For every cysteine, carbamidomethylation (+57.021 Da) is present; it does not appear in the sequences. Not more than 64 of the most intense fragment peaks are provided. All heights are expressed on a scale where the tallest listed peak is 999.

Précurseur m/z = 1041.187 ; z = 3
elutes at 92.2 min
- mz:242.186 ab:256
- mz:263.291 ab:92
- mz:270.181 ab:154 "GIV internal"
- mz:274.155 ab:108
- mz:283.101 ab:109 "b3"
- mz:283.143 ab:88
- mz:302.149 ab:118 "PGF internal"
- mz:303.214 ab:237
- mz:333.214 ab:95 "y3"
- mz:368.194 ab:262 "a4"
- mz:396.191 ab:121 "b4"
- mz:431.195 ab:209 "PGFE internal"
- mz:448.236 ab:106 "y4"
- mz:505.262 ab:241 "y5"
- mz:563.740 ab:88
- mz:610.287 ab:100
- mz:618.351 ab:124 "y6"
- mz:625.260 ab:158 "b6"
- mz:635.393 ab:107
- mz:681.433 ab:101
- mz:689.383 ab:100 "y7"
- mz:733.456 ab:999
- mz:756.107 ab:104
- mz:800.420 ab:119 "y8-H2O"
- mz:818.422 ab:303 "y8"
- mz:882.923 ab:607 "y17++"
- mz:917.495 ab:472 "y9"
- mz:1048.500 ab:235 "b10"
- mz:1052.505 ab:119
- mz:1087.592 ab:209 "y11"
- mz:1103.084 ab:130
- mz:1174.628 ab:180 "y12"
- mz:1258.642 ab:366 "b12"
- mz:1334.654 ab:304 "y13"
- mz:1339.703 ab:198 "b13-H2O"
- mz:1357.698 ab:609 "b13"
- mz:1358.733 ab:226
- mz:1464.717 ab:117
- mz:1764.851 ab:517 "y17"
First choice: [Gln->pyro-Glu]-QGNIDNPPKTPLVPGFECSGIVEALGDSVK
ID confidence: near certain, 99%
Intensity explained: 67%; Bonds covered: 16 of 29; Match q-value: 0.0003; Protein: Synaptic vesicle membrane protein VAT-1 homolog-like (VAT1L, Q9HCJ6); Observed mass: 3120.539 Da; Residues whose order the peaks leave open: Q1-N3, D5-N6, P7-T10, P11-L12, P14-E17, G20-I21, S28-K30

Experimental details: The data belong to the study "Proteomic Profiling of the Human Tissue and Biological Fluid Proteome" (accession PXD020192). Source species: Homo sapiens. Conditions of this sample: material: medulla oblongata; clinical group: normal. Proteins were subjected to digestion with trypsin. Mass spectrometer Q Exactive HF, fragmentation HCD.